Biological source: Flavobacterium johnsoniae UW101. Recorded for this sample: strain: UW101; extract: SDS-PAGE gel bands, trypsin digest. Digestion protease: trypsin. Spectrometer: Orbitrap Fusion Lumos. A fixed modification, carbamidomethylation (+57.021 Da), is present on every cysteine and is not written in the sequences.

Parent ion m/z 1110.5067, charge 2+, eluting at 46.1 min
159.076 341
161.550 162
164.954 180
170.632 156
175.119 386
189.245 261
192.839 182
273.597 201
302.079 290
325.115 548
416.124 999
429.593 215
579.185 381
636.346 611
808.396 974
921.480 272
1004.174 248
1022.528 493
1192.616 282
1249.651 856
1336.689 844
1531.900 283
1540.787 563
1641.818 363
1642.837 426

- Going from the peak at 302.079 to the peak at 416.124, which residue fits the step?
  Gap of 114.045 observed, consistent with residue mass 114.043 for asparagine (N).

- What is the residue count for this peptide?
  The peptide has 20 residues.

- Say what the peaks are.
  175.119 → y1
636.346 → y5
808.396 → y7
921.480 → y8
1022.528 → y9
1249.651 → y12
1336.689 → y13
1540.787 → y15
1641.818 → y16
302.079 → b2
416.124 → b3
579.185 → b4
159.076 → internal-TG

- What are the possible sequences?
  [Delta:H(2)C(2)]-DCNYTGFSGGLTIGDYNLAR
Match probability: 85%
Could also be: anything else [15%]

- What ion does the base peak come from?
  At m/z 416.124 the ion is b3, which denotes the first 3 residues (DCN), charge 1+.

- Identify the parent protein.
  Predicted carbohydrate binding protein (Fjoh_4174, A5FC88), residues 508 to 527 (other genes whose proteins hold it: 1).